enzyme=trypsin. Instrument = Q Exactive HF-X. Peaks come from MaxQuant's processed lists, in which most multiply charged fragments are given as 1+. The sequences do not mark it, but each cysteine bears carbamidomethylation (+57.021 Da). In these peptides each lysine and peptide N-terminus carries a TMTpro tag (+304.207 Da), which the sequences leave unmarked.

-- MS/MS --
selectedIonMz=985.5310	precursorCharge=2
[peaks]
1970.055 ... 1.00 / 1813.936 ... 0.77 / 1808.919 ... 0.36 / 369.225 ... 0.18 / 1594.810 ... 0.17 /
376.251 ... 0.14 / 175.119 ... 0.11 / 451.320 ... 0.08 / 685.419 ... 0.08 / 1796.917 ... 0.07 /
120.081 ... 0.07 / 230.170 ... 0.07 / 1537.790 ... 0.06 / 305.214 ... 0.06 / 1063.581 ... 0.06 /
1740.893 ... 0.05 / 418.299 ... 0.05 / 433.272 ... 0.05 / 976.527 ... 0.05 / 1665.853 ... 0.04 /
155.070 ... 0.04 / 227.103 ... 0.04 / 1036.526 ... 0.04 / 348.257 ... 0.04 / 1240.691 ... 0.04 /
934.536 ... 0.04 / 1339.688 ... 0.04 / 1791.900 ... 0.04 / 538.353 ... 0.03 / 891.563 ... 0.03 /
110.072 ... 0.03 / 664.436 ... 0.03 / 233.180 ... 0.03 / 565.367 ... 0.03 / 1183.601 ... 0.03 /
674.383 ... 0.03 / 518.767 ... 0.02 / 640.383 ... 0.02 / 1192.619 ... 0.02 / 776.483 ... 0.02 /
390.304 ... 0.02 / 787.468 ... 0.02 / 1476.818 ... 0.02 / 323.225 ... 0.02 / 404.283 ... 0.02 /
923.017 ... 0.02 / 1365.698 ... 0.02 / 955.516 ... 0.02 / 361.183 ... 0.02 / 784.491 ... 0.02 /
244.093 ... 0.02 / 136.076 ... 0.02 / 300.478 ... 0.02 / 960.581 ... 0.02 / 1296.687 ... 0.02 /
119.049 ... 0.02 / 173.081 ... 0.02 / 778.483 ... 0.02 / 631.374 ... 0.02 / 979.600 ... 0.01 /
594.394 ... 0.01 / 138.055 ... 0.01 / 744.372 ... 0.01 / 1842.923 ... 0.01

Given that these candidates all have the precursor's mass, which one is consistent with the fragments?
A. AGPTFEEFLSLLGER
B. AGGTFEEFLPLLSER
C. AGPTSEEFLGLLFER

A fits best.

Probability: 0.99
Fragment annotation:
Imm-F: 120.081
y(1): 175.119
cleaved tag: 305.214
a(1): 348.257
y(3): 361.183
b(1): 376.251
b(2): 433.272
b(4): 631.374
y(6): 674.383
y(7): 787.468
y(8): 934.536
precursor-H2O++: 976.527
b(7): 1036.526
y(9): 1063.581
b(8): 1183.601
y(10): 1192.619
b(9): 1296.687
y(11): 1339.688
b(10)-H2O: 1365.698
y(13): 1537.790
y(14): 1594.810
precursor: 1970.055